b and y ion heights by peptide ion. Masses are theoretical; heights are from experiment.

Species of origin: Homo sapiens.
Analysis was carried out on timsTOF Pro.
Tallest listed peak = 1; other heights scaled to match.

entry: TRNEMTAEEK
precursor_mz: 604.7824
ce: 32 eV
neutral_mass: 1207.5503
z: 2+
peaks:
- [276.155, 0.32, "y2"]
- [405.198, 0.52, "y3"]
- [476.235, 0.38, "y4"]
- [501.242, 0.83, "b4"]
- [708.323, 0.62, "y6"]
- [733.330, 0.27, "b6"]
- [804.367, 1.00, "b7"]
- [933.409, 0.31, "b8"]
- [951.409, 0.43, "y8"]
- [1062.452, 0.81, "b9"]

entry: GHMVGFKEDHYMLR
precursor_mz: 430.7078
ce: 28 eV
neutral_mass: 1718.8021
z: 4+
peaks:
- [195.088, 0.43, "b2"]
- [288.203, 0.41, "y2"]
- [326.128, 0.27, "b3"]
- [417.700, 0.44, "y6 2+"]
- [419.243, 0.65, "y3"]
- [482.218, 0.46, "b5"]
- [482.221, 0.32, "y7 2+"]
- [501.229, 0.14, "b9 2+"]
- [546.269, 0.57, "y8 2+"]
- [582.307, 1.00, "y4"]
- [629.286, 0.06, "b6"]
- [648.314, 0.43, "y10 2+"]
- [697.848, 0.37, "y11 2+"]
- [719.366, 0.33, "y5"]
- [757.381, 0.14, "b7"]
- [834.393, 0.16, "y6"]
- [963.435, 0.12, "y7"]
- [1091.530, 0.16, "y8"]
- [1432.614, 0.06, "b12"]

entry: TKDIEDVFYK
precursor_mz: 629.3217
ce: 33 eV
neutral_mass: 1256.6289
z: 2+
peaks:
- [230.150, 0.33, "b2"]
- [310.176, 0.56, "y2"]
- [345.177, 0.49, "b3"]
- [457.245, 0.80, "y3"]
- [458.261, 0.17, "b4"]
- [556.313, 0.62, "y4"]
- [587.304, 0.17, "b5"]
- [671.340, 0.52, "y5"]
- [702.330, 0.25, "b6"]
- [800.383, 0.41, "y6"]
- [801.399, 0.38, "b7"]
- [913.467, 0.49, "y7"]
- [948.467, 0.06, "b8"]
- [1028.494, 1.00, "y8"]
- [1111.531, 0.29, "b9"]
- [1156.589, 0.06, "y9"]